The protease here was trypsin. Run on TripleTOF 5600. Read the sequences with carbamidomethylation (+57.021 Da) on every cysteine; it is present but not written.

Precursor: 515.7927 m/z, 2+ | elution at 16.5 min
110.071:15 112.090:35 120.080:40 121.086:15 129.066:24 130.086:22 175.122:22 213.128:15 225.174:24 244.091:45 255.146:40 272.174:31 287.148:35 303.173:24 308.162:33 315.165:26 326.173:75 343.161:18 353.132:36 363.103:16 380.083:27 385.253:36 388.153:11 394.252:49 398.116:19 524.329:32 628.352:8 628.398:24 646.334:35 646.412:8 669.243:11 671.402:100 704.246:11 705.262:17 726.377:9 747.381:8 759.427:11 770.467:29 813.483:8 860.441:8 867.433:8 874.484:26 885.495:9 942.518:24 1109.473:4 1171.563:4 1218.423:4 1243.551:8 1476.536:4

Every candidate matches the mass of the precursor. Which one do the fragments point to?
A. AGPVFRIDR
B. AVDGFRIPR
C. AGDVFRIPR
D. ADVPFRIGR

AGDVFRIPR, labeled C. Matches (b and y ions) = 3 for A, 6 for B, 9 for C and 1 for D.

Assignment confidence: 0.99
Explained peaks:
mz,ion
120.080,immonium F
129.066,b(2)
175.122,y(1)
244.091,b(3)
255.146,y(2)-NH3
272.174,y(2)
315.165,a(4)
343.161,b(4)
385.253,y(3)
394.252,y(6)²⁺
524.329,y(4)-NH3
646.334,b(6)
671.402,y(5)-NH3
759.427,b(7)
770.467,y(6)-NH3
885.495,y(7)-NH3
942.518,y(8)-NH3